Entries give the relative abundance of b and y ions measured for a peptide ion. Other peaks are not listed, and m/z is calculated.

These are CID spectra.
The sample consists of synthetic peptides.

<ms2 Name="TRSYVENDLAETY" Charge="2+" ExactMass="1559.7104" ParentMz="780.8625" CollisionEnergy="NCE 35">
<productMz>258.1561 283.1288 345.1881 412.1714 483.2086 483.2198 508.2514 539.7618 575.2804 596.2926 607.3198 639.8017 690.3255 711.3196 736.3624 825.3625 850.4053 954.4051 965.4323 1053.4735 1078.5164 1149.5535 1216.5369 1278.5961 1303.5688 1379.6438</productMz>
<rel_int>0.02 0.25 0.01 0.06 0.05 0.05 0.04 0.01 0.04 0.04 0.22 0.19 1.00 0.03 0.12 0.05 0.09 0.12 0.13 0.03 0.40 0.53 0.01 0.78 0.03 0.02</rel_int>
<ion>"b2" "y2" "b3" "y3" "y4" "b8^2" "b4" "b9^2" "b10^2" "y5" "b5" "b11^2" "b12^2" "y6" "b6" "y7" "b7" "y8" "b8" "y9" "b9" "b10" "y10" "b11" "y11" "b12"</ion>
</ms2>

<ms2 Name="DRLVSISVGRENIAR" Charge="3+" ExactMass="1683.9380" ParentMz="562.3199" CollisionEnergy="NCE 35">
<productMz>175.1190 193.1133 237.1452 246.1561 272.1353 286.1635 359.2401 379.7170 385.2194 386.2216 408.2278 457.7620 473.2831 484.2878 501.2780 542.3171 557.8200 571.3198 601.3360 602.3256 606.8384 650.8702 663.8599 684.4039 707.4122 720.4019 755.9205 758.4268 771.4359 815.4482 870.5043 914.5167 927.5258 1001.5486 1212.6696</productMz>
<rel_int>0.11 0.01 0.03 0.04 0.07 0.01 0.04 0.02 0.03 0.02 0.03 0.04 0.13 0.08 0.06 0.24 0.01 0.06 0.45 0.17 0.10 0.27 0.25 0.15 0.89 0.19 1.00 0.02 0.12 0.01 0.04 0.01 0.02 0.01 0.01</rel_int>
<ion>"y1" "b3^2" "y4^2" "y2" "b2" "b5^2" "y3" "y6^2" "b3" "b7^2" "y7^2" "y8^2" "y4" "b4" "y9^2" "b10^2" "y10^2" "b5" "y11^2" "y5" "b11^2" "y12^2" "b12^2" "b6" "y13^2" "b13^2" "b14^2" "y6" "b7" "y7" "b8" "y8" "b9" "y9" "b11"</ion>
</ms2>

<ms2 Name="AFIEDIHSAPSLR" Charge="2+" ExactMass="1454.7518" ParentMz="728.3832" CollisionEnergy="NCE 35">
<productMz>219.1128 288.2030 315.6821 332.1969 375.2350 384.2116 440.7536 457.2243 461.2395 472.2878 498.2671 541.2693 543.3250 562.7884 576.2664 619.3304 630.3569 641.3273 689.3505 767.4158 826.4094 880.4999 913.4414 984.4785 995.5269 1081.5312 1124.5695 1168.5634 1237.6536 1281.6473 1384.7219</productMz>
<rel_int>0.06 0.02 0.01 0.07 0.06 0.04 0.04 0.01 0.05 0.65 0.11 0.02 0.41 0.20 0.28 0.61 0.81 0.03 0.24 1.00 0.39 0.30 0.27 0.31 0.26 0.02 0.25 0.02 0.07 0.05 0.01</rel_int>
<ion>"b2" "y2" "y6^2" "b3" "y3" "y7^2" "y8^2" "b8^2" "b4" "y4" "y9^2" "b10^2" "y5" "y10^2" "b5" "y11^2" "y6" "b12^2" "b6" "y7" "b7" "y8" "b8" "b9" "y9" "b10" "y10" "b11" "y11" "b12" "y12"</ion>
</ms2>

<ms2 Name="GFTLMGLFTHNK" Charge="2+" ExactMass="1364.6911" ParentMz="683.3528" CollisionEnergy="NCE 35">
<productMz>205.0972 261.1557 306.1448 380.2110 398.2146 408.7218 419.2289 474.2420 499.2623 530.7841 550.2694 553.2786 581.3079 607.2908 610.3000 646.3307 654.8421 720.3749 759.4148 816.4363 867.4433 947.4767 968.4910 1060.5608 1105.5499 1161.6085 1219.5929</productMz>
<rel_int>0.01 0.09 0.13 0.01 0.09 0.01 0.10 0.08 0.24 0.13 0.09 0.01 0.33 0.03 0.01 0.38 0.02 0.05 0.15 1.00 0.05 0.59 0.03 0.16 0.14 0.06 0.06</rel_int>
<ion>"b2" "y2" "b3" "y6^2" "y3" "y7^2" "b4" "y8^2" "y4" "y9^2" "b5" "b10^2" "y10^2" "b6" "b11^2" "y5" "y11^2" "b7" "y6" "y7" "b8" "y8" "b9" "y9" "b10" "y10" "b11"</ion>
</ms2>

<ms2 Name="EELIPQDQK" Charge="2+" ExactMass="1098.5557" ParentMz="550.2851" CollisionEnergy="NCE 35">
<productMz>259.0925 275.1714 308.1585 364.7005 372.1765 390.1983 421.2425 485.2606 518.2569 582.3134 615.3097 710.3719 728.3937 825.3989 841.4778 953.4575 970.5204</productMz>
<rel_int>0.02 0.01 0.01 0.01 0.07 0.01 0.01 0.12 0.02 0.01 1.00 0.01 0.05 0.02 0.04 0.01 0.01</rel_int>
<ion>"b2" "y2" "y5^2" "y6^2" "b3" "y3" "y7^2" "b4" "y4" "b5" "y5" "b6" "y6" "b7" "y7" "b8" "y8"</ion>
</ms2>

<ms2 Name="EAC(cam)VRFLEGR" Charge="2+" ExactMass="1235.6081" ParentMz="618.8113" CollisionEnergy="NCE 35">
<productMz>175.1190 201.0870 232.1404 311.1714 361.1176 361.1830 382.1814 389.2219 438.7234 438.7561 460.1860 474.2671 503.2448 518.7715 531.7555 554.2900 621.3355 763.3556 777.4366 876.4396 876.5050 1005.4822 1036.5356 1062.5037</productMz>
<rel_int>0.01 0.01 0.71 0.01 0.12 0.12 0.01 0.02 0.08 0.08 0.02 0.09 0.01 0.03 0.01 0.85 0.03 0.02 0.01 0.18 0.18 1.00 0.01 0.09</rel_int>
<ion>"y1" "b2" "y2" "y5^2" "b3" "y3" "b6^2" "y6^2" "b7^2" "y7^2" "b4" "y4" "b8^2" "y8^2" "b9^2" "y9^2" "y5" "b6" "y6" "b7" "y7" "b8" "y8" "b9"</ion>
</ms2>

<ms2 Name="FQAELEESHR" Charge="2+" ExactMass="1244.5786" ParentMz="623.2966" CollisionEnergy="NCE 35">
<productMz>175.1190 276.1343 312.1779 329.1512 347.1714 385.6932 399.2099 450.2145 476.2140 485.7331 528.2525 536.2407 549.7623 589.2980 657.2951 718.3406 770.3792 847.3832 899.4218 934.4153 970.4589 1071.4741 1098.5175</productMz>
<rel_int>0.01 0.36 0.06 0.03 0.12 0.02 0.14 0.01 0.07 0.18 0.22 0.01 0.10 0.05 0.37 0.04 0.39 0.04 0.31 0.02 1.00 0.05 0.01</rel_int>
<ion>"y1" "b2" "y2" "y5^2" "b3" "y6^2" "y3" "y7^2" "b4" "y8^2" "y4" "b9^2" "y9^2" "b5" "y5" "b6" "y6" "b7" "y7" "b8" "y8" "b9" "y9"</ion>
</ms2>

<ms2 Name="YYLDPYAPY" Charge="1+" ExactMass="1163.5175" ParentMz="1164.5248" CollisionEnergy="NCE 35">
<productMz>327.1339 350.1711 440.2180 513.2344 555.2449 610.2871 652.2977 725.3141 815.3610 838.3981 886.3981 983.4509 1001.4615</productMz>
<rel_int>0.01 0.01 0.01 0.01 0.03 0.10 0.01 0.02 0.06 0.01 1.00 0.02 0.01</rel_int>
<ion>"b2" "y3" "b3" "y4" "b4" "y5" "b5" "y6" "b6" "y7" "b7" "b8" "y8"</ion>
</ms2>

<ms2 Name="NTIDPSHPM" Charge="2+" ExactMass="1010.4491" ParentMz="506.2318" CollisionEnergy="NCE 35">
<productMz>150.0583 216.0979 236.1047 247.1111 329.1819 342.1445 383.1799 384.1700 398.6866 444.2089 449.2104 471.2020 541.2617 568.2548 628.2937 683.2817 765.3526 796.3658 862.4053 897.4135</productMz>
<rel_int>0.01 0.38 0.01 0.06 0.27 0.01 0.01 0.03 0.03 0.26 0.07 0.03 0.01 0.52 0.01 1.00 0.05 0.89 0.02 0.01</rel_int>
<ion>"y1" "b2" "y4^2" "y2" "b3" "y6^2" "b7^2" "y3" "y7^2" "b4" "y8^2" "y4" "b5" "y5" "b6" "y6" "b7" "y7" "b8" "y8"</ion>
</ms2>

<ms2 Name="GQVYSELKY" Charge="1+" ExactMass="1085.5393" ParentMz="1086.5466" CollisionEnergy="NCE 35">
<productMz>310.1761 423.2602 448.2191 535.2511 552.3028 639.3348 664.2937 777.3777 802.3981 901.4666 905.4727 1029.5251</productMz>
<rel_int>0.02 0.12 0.14 0.04 0.09 0.26 0.35 1.00 0.30 0.20 0.19 0.01</rel_int>
<ion>"y2" "y3" "b4" "b5" "y4" "y5" "b6" "b7" "y6" "y7" "b8" "y8"</ion>
</ms2>

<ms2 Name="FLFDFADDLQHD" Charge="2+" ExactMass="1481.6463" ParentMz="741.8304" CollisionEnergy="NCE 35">
<productMz>261.1598 271.1037 399.1623 408.2282 480.7065 512.2463 523.2551 538.2200 611.7542 627.2733 668.2962 670.3235 675.3117 742.3002 813.3373 856.3876 960.4058 971.4146 1075.4327 1084.4985 1212.5571 1222.5011 1335.5852 1349.6161</productMz>
<rel_int>0.25 0.13 0.08 0.11 0.06 0.22 0.31 0.01 0.44 0.34 0.09 0.34 0.27 0.01 0.91 0.16 0.61 0.13 0.67 0.12 0.07 1.00 0.01 0.01</rel_int>
<ion>"b2" "y2" "y3" "b3" "y8^2" "y4" "b4" "y9^2" "y10^2" "y5" "y11^2" "b5" "b11^2" "y6" "y7" "b7" "y8" "b8" "y9" "b9" "b10" "y10" "y11" "b11"</ion>
</ms2>

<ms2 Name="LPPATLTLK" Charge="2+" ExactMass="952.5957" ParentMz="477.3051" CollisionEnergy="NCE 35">
<productMz>147.1128 211.1441 260.1969 288.1918 308.1969 361.2445 372.2367 379.2340 420.7631 480.2816 575.3763 593.3657 646.4134 694.4134 743.4662 807.4974 840.5189</productMz>
<rel_int>0.01 0.21 0.01 0.01 0.01 0.01 0.16 0.01 0.60 0.01 0.01 0.01 0.02 0.01 1.00 0.01 0.01</rel_int>
<ion>"y1" "b2" "y2" "y5^2" "b3" "y3" "y7^2" "b4" "y8^2" "b5" "y5" "b6" "y6" "b7" "y7" "b8" "y8"</ion>
</ms2>

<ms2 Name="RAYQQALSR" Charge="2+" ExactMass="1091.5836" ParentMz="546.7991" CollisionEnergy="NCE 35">
<productMz>175.1190 228.1455 260.1373 262.1510 351.6983 359.6852 375.2350 391.2088 416.2272 433.2299 446.2722 459.7432 468.7485 519.2674 574.3307 647.3260 702.3893 718.3631 831.4471 865.4526 918.4792 936.4897</productMz>
<rel_int>0.66 0.03 0.21 0.15 0.19 0.25 0.24 0.27 0.03 0.15 0.25 0.25 0.44 0.75 0.23 0.60 0.31 0.51 0.60 0.44 0.73 1.00</rel_int>
<ion>"y1" "b2" "b4^2" "y2" "y6^2" "b6^2" "y3" "b3" "b7^2" "y7^2" "y4" "b8^2" "y8^2" "b4" "y5" "b5" "y6" "b6" "b7" "y7" "b8" "y8"</ion>
</ms2>

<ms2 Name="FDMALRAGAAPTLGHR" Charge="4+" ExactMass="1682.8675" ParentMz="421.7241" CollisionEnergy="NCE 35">
<productMz>156.5926 161.4326 175.1190 185.1033 195.1152 227.4661 241.6453 251.1452 263.1026 274.8242 292.1692 293.8314 312.1779 317.5104 340.6956 367.6863 369.1993 369.5441 376.2141 394.1431 403.2049 407.2388 430.9178 440.2434 465.1802 467.2342 474.5980 482.2834 502.7527 503.9259 512.9403 551.2791 553.8125 578.2643 583.3311 601.8030 610.3546 645.8731 658.3450 680.3839 686.8557 711.3934 734.3654 751.4210 755.3852 805.4025 822.4581 862.4240 879.4796 933.4611 1004.4982 1202.5986</productMz>
<rel_int>0.01 0.01 0.01 0.01 0.01 0.01 0.02 0.01 0.17 0.01 0.01 0.01 0.01 0.01 0.08 0.02 0.14 0.14 0.02 0.04 0.03 0.12 0.14 0.01 0.01 0.01 1.00 0.05 0.02 0.01 0.35 0.01 0.01 0.01 0.03 0.05 0.01 0.04 0.02 0.03 0.01 0.01 0.01 0.01 0.01 0.01 0.01 0.01 0.01 0.01 0.01 0.01</rel_int>
<ion>"y2^2" "y4^3" "y1" "y3^2" "y5^3" "y6^3" "y4^2" "y7^3" "b2" "y8^3" "y5^2" "y9^3" "y2" "y10^3" "y6^2" "b6^2" "y3" "y11^3" "y7^2" "b3" "b7^2" "y12^3" "y13^3" "y9^2" "b4" "b9^2" "y14^3" "y4" "b10^2" "b15^3" "y15^3" "b11^2" "y11^2" "b5" "y5" "b12^2" "y12^2" "y13^2" "b13^2" "y6" "b14^2" "y14^2" "b6" "y7" "b15^2" "b7" "y8" "b8" "y9" "b9" "b10" "b12"</ion>
</ms2>